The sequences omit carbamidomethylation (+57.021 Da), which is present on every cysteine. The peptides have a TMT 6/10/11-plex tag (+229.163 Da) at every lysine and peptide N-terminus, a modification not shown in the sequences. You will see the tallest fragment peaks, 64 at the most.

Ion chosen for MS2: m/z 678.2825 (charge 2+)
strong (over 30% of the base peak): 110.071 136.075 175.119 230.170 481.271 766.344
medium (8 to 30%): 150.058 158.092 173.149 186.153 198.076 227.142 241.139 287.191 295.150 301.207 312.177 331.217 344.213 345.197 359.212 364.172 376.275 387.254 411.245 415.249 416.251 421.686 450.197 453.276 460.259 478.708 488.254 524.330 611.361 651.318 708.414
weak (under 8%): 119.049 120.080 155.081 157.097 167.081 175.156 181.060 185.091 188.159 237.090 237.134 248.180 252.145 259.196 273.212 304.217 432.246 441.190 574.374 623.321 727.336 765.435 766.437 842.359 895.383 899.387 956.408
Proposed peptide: GGHMDDGGYSM (0.99)
Mods: only the fixed ones; Bond coverage: 9 of 10; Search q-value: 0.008; Measured neutral mass: 1354.550 Da; Peptide ends: one end was not made by the enzyme; Order not shown by the fragments: M4-D5
Peak identities: immonium H at 110.071 | immonium Y at 136.075 | y(1) at 150.058 | whole tag at 230.170 | y(2) at 237.090 | a(1) at 259.196 | b(1) at 287.191 | b(2) at 344.213 | b(5) 2+ at 364.172 | b(6) 2+ at 421.686 | b(7)-H2O 2+ at 441.190 | b(7) 2+ at 450.197 | a(3) at 453.276 | b(8) 2+ at 478.708 | b(3) at 481.271 | b(5) at 727.336 | b(6) at 842.359 | b(7) at 899.387 | b(8) at 956.408

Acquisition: Sampled organism(s): Homo sapiens. enzyme=trypsin. Instrument | Q Exactive.